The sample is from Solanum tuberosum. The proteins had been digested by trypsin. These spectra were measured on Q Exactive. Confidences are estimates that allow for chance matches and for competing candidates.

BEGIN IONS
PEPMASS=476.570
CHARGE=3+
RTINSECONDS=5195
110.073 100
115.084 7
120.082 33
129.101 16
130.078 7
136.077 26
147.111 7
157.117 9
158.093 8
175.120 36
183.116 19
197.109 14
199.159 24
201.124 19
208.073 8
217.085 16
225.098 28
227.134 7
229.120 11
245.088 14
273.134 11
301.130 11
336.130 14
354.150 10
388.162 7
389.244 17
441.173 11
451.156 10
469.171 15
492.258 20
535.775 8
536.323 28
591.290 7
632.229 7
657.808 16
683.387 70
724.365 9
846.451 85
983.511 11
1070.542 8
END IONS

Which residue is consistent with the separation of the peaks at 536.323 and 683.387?
The gap amounts to 147.064; the matching residue is phenylalanine (F) at residue mass 147.068.

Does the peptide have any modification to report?
None.

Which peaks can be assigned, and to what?
y1 175.120
y4 536.323
y5 683.387
y6 846.451
y7 983.511
y7(2+) 492.258
y8 1070.542
y8(2+) 535.775
y10(2+) 657.808
b2 229.120
y1-17 158.093
y9-18(2+) 591.290
a2 201.124
internal-SH 225.098
internal-HY-28 273.134
internal-HY 301.130
internal-SHY 388.162
internal-DESH 469.171
immonium H 110.073
immonium F 120.082
immonium Y 136.077

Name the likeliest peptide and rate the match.
LDESHYFFTLR (very high)